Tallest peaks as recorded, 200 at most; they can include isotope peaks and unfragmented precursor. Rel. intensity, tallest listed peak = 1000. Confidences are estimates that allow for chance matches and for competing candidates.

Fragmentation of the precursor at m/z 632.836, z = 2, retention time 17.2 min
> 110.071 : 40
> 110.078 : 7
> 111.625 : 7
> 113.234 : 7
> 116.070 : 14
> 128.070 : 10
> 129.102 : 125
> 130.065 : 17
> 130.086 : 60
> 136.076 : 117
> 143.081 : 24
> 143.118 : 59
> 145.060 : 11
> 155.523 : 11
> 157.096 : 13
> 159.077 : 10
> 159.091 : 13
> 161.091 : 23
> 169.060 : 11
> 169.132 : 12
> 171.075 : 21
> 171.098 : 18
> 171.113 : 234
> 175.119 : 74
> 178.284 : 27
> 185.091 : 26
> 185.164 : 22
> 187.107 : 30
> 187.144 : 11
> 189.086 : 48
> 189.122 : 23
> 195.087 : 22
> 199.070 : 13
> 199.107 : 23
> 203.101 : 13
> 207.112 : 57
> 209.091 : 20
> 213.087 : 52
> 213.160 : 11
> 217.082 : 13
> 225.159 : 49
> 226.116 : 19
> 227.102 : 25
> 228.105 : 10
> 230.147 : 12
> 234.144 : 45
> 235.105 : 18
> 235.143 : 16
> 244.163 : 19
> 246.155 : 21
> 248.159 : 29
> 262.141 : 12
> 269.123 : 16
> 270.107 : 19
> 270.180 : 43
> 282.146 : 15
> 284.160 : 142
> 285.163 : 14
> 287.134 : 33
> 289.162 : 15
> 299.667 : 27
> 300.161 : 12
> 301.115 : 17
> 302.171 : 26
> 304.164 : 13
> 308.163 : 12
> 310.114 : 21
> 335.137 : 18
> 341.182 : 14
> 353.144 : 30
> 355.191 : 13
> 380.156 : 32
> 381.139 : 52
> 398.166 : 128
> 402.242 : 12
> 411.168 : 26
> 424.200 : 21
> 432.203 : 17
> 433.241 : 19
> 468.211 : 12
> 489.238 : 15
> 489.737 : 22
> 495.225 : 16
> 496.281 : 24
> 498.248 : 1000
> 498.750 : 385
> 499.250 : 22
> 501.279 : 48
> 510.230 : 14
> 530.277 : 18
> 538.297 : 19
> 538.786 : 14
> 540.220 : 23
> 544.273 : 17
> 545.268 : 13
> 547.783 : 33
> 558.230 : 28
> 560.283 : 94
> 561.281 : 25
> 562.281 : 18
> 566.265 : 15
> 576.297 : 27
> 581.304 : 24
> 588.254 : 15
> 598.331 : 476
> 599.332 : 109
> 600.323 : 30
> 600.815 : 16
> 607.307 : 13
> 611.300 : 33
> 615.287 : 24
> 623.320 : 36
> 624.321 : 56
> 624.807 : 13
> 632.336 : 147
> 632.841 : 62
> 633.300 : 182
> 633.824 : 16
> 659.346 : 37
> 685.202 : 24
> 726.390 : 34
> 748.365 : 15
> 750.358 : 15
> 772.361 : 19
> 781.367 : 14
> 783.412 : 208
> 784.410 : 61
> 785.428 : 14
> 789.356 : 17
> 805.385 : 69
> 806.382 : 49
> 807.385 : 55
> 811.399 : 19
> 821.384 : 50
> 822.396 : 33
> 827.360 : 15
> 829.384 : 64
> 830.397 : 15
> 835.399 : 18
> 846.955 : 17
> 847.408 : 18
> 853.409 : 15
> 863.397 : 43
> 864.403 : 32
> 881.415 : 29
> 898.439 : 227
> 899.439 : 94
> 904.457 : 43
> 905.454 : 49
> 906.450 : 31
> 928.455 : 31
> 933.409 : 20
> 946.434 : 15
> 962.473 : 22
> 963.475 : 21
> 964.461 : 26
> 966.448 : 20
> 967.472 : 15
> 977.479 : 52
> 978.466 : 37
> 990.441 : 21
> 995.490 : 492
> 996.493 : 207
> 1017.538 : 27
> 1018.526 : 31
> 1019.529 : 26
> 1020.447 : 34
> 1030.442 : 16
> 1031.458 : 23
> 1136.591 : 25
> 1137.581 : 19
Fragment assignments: 143.081 is int AA, 143.118 is a2, 157.096 is int PS-CO, 159.077 is int SA, 171.113 is b2, 175.119 is y1, 185.091 is int PS, 213.087 is int PN[+0.9840], 246.155 is y2, 270.107 is int PN[+0.9840]G, 270.180 is b3, 282.146 is int PPS, 299.667 is y6++, 301.115 is int N[+0.9840]GQ, 398.166 is int PN[+0.9840]GQ, 489.238 is y10-H2O++, 489.737 is y10-NH3++, 498.248 is y10++, 498.750 is y10++ M+1, 499.250 is y10++ M+2, 501.279 is y5, 547.783 is y11++, 581.304 is y6-NH3, 598.331 is y6, 599.332 is y6 M+1, 624.321 is precursor-NH3++, 632.841 is precursor++, 726.390 is y7, 783.412 is y8, 784.410 is y8 M+1, 881.415 is y9-NH3, 898.439 is y9, 899.439 is y9 M+1, 977.479 is y10-H2O, 978.466 is y10-NH3, 995.490 is y10, 996.493 is y10 M+1
Best match: VAVPN[+0.9840]GQPPSAAR
Estimated confidence: 0.99
Bond coverage: 9 of 12; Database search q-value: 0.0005; From protein: Trinucleotide repeat-containing gene 6B protein (Tnrc6b, Q8BKI2); Taxon: Mus musculus; Precursor neutral mass: 1263.657 Da; Residues the ladder does not order: V1-A2, P9-A11

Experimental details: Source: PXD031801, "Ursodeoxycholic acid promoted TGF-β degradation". The sample derives from Mus musculus. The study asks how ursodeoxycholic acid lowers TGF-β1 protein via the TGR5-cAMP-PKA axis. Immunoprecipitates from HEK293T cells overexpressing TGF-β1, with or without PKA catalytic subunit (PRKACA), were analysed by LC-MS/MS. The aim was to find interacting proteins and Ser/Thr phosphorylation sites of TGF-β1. Experimental condition: strain: HEK293T; material: immunoprecipitate from cells. The peptides result from digestion with trypsin. MS2 spectra: HCD, acquired on Orbitrap Fusion Lumos.